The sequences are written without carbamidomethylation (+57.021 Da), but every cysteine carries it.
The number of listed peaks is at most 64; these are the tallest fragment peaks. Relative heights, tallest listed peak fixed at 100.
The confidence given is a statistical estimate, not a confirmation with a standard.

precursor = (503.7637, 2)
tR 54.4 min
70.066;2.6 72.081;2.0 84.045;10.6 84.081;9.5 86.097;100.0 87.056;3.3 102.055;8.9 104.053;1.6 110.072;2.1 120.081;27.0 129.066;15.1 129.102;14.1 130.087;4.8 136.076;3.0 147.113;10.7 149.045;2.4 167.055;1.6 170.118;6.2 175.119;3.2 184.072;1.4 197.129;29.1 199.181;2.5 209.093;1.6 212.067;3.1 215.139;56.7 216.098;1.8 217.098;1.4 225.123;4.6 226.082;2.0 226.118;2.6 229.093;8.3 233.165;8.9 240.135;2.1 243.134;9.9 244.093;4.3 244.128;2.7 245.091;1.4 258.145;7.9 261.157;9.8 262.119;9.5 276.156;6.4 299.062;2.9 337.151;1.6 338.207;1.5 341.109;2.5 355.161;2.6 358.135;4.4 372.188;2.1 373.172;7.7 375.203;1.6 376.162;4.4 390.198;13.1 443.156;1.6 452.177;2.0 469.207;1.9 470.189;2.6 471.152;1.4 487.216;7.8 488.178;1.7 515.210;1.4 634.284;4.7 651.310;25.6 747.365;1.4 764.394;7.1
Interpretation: EIIFNNEK (98%)
Modifications: none | Elemental formula: C45H71N11O15 | Precursor mass error: -0.3 ppm | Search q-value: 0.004 | Neutral mass: 1005.513 Da | Order taken from the database: E1-I2, F4-N5
Fragment ions: 147.11 -> y1 | 276.16 -> y2 | 390.20 -> y3 | 651.31 -> y5 | 764.39 -> y6 | 243.13 -> b2 | 129.10 -> y1-H2O | 130.09 -> y1-NH3 | 258.15 -> y2-H2O | 372.19 -> y3-H2O | 373.17 -> y3-NH3 | 487.22 -> y4-NH3 | 634.28 -> y5-NH3 | 747.37 -> y6-NH3 | 225.12 -> b2-H2O | 338.21 -> b3-H2O | 102.06 -> a1 | 215.14 -> a2 | 216.10 -> internal-NE-CO | 226.08 -> internal-NE-H2O | 229.09 -> internal-NN | 244.09 -> internal-NE | 262.12 -> internal-FN | 358.14 -> internal-NNE | 375.20 -> internal-IFN | 376.16 -> internal-FNN | 84.05 -> imm(E-H2O) | 84.08 -> imm(K-NH3) | 86.10 -> imm(L/I) | 87.06 -> imm(N) | 120.08 -> imm(F)

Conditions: The analysed material came from Staphylococcus aureus. Cells were lysed with lysostaphin and deoxycholate, reduced with TCEP, alkylated with chloroacetamide, precipitated with chloroform-methanol, digested with trypsin and desalted on C18. Analysis was by nanoLC reversed-phase C18 on a Q Exactive HF-X with nano-ESI. Sample conditions: strain: SA191REV (sequence type 239); material: cells; medium: LB. The digestion used trypsin.